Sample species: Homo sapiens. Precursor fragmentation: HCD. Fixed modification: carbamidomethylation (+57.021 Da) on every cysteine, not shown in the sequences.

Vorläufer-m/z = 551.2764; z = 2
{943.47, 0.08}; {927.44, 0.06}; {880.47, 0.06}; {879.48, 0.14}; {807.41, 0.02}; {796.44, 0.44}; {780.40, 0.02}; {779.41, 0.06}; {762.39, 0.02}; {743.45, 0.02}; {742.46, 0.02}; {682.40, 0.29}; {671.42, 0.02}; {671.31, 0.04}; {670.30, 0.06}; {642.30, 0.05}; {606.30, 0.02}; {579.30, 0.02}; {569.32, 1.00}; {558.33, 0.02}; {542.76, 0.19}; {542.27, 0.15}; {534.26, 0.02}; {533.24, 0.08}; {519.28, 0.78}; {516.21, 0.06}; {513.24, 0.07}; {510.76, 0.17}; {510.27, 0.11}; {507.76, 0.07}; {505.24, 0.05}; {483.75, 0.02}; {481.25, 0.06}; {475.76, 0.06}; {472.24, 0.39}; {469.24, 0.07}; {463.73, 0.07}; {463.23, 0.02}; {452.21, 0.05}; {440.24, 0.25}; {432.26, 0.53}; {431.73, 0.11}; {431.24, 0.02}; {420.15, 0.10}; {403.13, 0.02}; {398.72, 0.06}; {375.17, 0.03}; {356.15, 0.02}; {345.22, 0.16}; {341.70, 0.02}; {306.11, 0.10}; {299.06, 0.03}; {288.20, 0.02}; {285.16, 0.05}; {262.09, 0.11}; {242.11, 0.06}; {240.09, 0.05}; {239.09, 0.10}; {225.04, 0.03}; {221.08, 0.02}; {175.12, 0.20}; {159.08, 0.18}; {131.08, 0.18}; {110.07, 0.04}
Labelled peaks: 569.32 is y(5), 519.28 is prec-CH4SO 2+, 432.26 is y(4), 796.44 is y(7), 472.24 is y(8) 2+, 682.40 is y(6), 440.24 is y(8)-CH4SO 2+, 175.12 is y(1), 542.76 is prec-NH3 2+, 131.08 is a(2), 159.08 is b(2), 345.22 is y(3), 542.27 is prec-H2O 2+, 879.48 is y(8)-CH4SO, 262.09 is int. M(+15.99)N, 420.15 is b(4), 306.11 is b(3), 943.47 is y(8), 533.24 is b(5), 463.73 is y(8)-NH3 2+, 469.24 is b(5)-CH4SO, 507.76 is y(9) 2+, 516.21 is b(5)-NH3, 475.76 is y(9)-CH4SO 2+, 670.30 is b(6), 779.41 is y(7)-NH3, 398.72 is y(7) 2+, 927.44 is b(9), 242.11 is b(3)-CH4SO, 505.24 is a(5), 285.16 is y(5) 2+, 642.30 is a(6), 110.07 is imm(H), 375.17 is int. M(+15.99)NL, 606.30 is b(6)-CH4SO, 341.70 is y(6) 2+, 403.13 is b(4)-NH3, 288.20 is y(2), 356.15 is b(4)-CH4SO, 463.23 is y(8)-H2O 2+
Match: SAM(+15.99)NLHSGLR (confidence 0.99)
Mods: oxidation on M3 | Calculated mass: 1100.5397 Da | Bond coverage: 9 of 9